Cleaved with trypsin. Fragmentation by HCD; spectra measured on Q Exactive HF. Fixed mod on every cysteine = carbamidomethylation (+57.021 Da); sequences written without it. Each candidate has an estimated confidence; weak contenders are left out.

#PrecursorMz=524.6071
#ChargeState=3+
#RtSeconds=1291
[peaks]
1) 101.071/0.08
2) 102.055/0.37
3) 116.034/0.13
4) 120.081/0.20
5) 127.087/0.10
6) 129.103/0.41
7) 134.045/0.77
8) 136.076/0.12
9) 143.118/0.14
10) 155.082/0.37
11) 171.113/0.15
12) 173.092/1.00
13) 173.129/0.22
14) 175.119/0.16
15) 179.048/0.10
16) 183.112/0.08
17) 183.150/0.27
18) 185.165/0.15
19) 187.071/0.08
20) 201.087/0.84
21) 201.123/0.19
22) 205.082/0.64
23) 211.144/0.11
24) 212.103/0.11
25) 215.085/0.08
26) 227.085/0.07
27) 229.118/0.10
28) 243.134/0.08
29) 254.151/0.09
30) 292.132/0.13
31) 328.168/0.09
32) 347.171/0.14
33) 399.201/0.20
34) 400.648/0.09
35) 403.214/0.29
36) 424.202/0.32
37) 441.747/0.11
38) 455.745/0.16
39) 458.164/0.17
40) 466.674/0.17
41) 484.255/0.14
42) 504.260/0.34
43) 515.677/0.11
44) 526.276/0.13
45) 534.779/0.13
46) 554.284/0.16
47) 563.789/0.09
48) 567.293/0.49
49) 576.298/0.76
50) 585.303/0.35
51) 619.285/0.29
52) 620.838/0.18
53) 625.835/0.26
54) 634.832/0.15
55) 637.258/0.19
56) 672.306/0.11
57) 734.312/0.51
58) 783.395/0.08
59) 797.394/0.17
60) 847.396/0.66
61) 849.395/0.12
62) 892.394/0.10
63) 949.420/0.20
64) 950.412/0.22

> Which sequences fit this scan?
1. KVVM[+15.9949]GEHIGTTVVAD (confidence 0.99)

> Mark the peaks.
102.055 [imm E], 116.034 [y1-H2O], 134.045 [y1], 187.071 [y2-H2O], 205.082 [y2], 211.144 [b2-NH3], 399.201 [b7^2], 403.214 [y4], 455.745 [b8^2], 484.255 [b9^2], 504.260 [y5], 534.779 [b10^2], 576.298 [b11-H2O^2], 585.303 [b11^2], 625.835 [b12-H2O^2], 634.832 [b12^2], 797.394 [b7]

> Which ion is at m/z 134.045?
mz=134.045; ion=y1; description=the last residue (D), charge 1+

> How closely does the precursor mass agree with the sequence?
The theoretical value, m/z 524.6081, yields a relative error of -1.9 ppm.